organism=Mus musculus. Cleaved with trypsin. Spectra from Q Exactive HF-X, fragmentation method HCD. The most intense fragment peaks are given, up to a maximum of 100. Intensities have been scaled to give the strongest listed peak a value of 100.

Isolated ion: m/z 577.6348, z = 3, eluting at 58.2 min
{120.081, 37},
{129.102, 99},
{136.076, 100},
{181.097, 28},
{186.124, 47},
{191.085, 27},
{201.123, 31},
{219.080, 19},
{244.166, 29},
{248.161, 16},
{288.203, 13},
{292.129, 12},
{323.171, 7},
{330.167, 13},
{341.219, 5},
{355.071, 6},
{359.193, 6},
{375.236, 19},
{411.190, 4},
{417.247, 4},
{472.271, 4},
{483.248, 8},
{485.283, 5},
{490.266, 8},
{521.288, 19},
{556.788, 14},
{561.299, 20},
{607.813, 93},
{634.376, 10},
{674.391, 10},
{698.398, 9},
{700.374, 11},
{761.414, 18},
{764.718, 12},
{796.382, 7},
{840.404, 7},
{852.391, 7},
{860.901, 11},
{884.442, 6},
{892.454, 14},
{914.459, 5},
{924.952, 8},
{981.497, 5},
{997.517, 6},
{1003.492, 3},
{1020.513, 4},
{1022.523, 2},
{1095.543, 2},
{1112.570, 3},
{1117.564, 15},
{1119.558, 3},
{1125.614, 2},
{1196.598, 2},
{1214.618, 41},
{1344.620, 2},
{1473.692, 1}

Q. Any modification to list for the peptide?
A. Negative.

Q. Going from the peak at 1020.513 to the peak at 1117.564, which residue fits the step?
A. Gap of 97.051 observed, consistent with residue mass 97.053 for proline (P).

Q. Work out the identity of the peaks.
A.
- 288.203: y2
- 375.236: y3
- 490.266: y4
- 561.299: y5
- 761.414: y7
- 892.454: y8
- 1020.513: y9
- 1117.564: y10
- 1214.618: y11
- 607.813: y11++
- 700.374: y13++
- 219.080: b2
- 1003.492: y9-NH3
- 1196.598: y11-H2O
- 191.085: a2
- 323.171: int. PPQ

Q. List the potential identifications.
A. MSLGKPPQMSLADSLR
Match confidence: 0.99